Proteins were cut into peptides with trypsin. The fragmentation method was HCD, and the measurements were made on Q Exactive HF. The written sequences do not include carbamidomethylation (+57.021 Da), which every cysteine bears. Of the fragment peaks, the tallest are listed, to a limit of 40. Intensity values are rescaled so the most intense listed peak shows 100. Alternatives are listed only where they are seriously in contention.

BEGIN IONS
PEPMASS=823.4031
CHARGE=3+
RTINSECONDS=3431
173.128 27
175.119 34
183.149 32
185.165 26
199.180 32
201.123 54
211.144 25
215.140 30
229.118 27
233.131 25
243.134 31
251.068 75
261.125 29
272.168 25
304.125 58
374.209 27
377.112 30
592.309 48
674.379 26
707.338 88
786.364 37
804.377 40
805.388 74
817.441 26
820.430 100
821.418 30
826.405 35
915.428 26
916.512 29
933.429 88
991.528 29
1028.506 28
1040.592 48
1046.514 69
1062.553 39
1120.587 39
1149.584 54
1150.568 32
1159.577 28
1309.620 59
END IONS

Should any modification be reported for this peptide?
The answer is yes: oxidation on M1.

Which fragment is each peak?
592.309 y5 | 707.338 y6 +D | 820.430 y7 +L | 1062.553 y9 +EL | 1149.584 y10 +S | 1309.620 y11 +C | 261.125 b2 +M[Oxidation]L | 374.209 b3 +L | 804.377 b7 | 933.429 b8 +E | 1046.514 b9 +L | 1159.577 b10 +I | 201.123 y2-NH3 | 786.364 b7-H2O | 915.428 b8-H2O | 1028.506 b9-H2O | 233.131 a2 | 215.140 LE-CO internal | 229.118 DL internal | 243.134 LE internal | 377.112 CSE internal

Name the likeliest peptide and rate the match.
M[Oxidation]LLSDDLELICSELLDTCLAK [very strong, 99%]

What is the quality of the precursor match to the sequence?
Computed m/z 823.4038, giving -0.9 ppm error.

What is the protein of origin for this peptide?
PPM-type phosphatase domain-containing protein (pdam_00002854, A0A3M6U925, Pocillopora damicornis), residues 262 to 282 (shared; other genes: 1).

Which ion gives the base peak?
The ion y7 accounts for m/z 820.430: the last 7 residues (LDTCLAK), charge 1+.